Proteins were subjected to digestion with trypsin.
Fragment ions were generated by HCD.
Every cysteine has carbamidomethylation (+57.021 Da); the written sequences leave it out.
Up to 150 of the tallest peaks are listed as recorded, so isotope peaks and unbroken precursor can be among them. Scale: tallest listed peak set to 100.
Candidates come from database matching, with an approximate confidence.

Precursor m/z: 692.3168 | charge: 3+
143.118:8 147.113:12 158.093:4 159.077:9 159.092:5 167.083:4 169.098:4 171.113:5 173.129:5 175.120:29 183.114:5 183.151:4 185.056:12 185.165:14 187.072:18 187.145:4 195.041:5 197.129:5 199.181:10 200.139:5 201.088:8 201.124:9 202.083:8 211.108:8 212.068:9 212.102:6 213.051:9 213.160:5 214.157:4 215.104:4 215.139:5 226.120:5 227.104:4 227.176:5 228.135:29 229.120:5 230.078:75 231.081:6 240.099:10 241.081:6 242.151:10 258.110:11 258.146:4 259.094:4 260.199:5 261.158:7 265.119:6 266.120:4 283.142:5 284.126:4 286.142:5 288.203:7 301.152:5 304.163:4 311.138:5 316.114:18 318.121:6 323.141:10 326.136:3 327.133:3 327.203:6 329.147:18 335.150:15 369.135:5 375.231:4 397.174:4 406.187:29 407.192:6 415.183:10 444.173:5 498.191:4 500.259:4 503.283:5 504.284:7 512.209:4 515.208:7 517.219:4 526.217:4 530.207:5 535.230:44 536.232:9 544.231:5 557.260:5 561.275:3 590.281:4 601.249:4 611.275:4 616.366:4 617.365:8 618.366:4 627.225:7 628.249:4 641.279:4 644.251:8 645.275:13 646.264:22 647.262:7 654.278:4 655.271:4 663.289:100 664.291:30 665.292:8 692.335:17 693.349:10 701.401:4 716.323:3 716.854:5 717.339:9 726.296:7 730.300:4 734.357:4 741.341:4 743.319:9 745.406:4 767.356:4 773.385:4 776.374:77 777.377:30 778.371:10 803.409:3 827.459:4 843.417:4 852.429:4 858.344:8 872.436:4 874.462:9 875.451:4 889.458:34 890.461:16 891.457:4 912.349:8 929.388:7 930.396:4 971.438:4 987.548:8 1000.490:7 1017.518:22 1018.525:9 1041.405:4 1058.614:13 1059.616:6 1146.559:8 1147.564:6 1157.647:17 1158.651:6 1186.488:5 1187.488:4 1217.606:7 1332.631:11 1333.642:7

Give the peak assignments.
y_1 +R 175.12
y_2 +C 335.15
y_3 +A 406.19
y_4 +E 535.23
y_5 +Q 663.29
y_6 +I 776.37
y_7 +L 889.46
y_8 +Q 1017.52
y_9 +E 1146.56
y_10 +A 1217.61
y_11 +D 1332.63
b_2 +DN 230.08
b_3 +V 329.15
b_5 +GE 515.21
b_6 +E 644.25
b_7 +V 743.32
b_8 +D 858.34
b_9 +A 929.39
b_11 +EQ 1186.49
y_1-NH3 158.09
y_2-NH3 318.12
y_4-H2O 517.22
y_5-H2O 645.28
y_5-NH3 646.26
y_5-H2O²⁺ 323.14
y_7-NH3 872.44
y_8-NH3 1000.49
y_8-H2O²⁺ 500.26
b_2-H2O 212.07
b_2-NH3 213.05
b_3-H2O 311.14
b_6-NH3 627.23
b_7-NH3 726.30
b_10-NH3 1041.41
a_2 202.08
a_3 301.15
int(GE-CO) 159.08
int(GE) 187.07
int(LI-CO) 199.18
int(AE) 201.09
int(EV-CO) 201.12
int(EV-H2O) 211.11
int(QL-CO) 214.16
int(VD) 215.10
int(LI) 227.18
int(EV) 229.12
int(EQ-H2O) 240.10
int(EE-H2O) 241.08
int(QL) 242.15
int(EQ) 258.11
int(EE) 259.09
int(VGE) 286.14
int(GEE) 316.11
int(VGEE) 415.18
int(DAEQ) 444.17
b_2+i 231.08
y_3+i 407.19
y_4+i 536.23
y_5-NH3+i 647.26
y_5+i 664.29
y_5+2i 665.29
y_6+i 777.38
y_7+i 890.46
y_7+2i 891.46
b_9+i 930.40
y_8+i 1018.53
y_9+i 1147.56
b_11+i 1187.49
y_11+i 1333.64

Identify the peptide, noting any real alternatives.
DNVGEEVDAEQLIQEACR
Estimated confidence: 99%
Probable second peptide in the scan: VQVALEELQDLK (2+, m/z 692.89): y_1 147.11, b_2 228.14, y_2 260.20, b_3 327.20, y_4 503.28, y_5 616.37, y_6 745.41, y_10 1157.65